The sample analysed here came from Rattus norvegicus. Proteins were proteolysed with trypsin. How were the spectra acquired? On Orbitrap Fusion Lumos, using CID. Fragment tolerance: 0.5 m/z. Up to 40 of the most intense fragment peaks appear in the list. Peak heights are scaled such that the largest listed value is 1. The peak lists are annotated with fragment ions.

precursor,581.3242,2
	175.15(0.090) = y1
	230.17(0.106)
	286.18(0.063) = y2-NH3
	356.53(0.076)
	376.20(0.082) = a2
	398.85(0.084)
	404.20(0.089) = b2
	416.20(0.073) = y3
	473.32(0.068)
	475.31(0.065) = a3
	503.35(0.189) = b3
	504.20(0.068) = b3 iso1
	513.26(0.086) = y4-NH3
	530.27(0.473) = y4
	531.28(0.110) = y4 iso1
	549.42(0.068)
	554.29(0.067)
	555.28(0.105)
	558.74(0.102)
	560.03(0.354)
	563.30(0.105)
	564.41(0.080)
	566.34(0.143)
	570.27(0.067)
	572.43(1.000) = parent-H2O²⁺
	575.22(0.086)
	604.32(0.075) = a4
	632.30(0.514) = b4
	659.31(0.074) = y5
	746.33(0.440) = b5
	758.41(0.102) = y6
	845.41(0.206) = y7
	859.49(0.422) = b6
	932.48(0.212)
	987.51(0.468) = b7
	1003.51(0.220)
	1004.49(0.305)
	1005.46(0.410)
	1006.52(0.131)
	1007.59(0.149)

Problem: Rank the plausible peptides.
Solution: [+229.1629]-SSVENIQR
How sure: 0.99

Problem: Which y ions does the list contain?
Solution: y1, y3, y4, y5, y6 and y7.

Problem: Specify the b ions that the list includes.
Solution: b2, b3, b4, b5, b6 and b7.

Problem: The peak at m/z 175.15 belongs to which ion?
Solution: The ion at m/z 175.15 is y1, corresponding to the last residue (R), charge 1+.

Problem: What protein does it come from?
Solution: Junction plakoglobin (Jup, Q6P0K8), residues 595 to 602.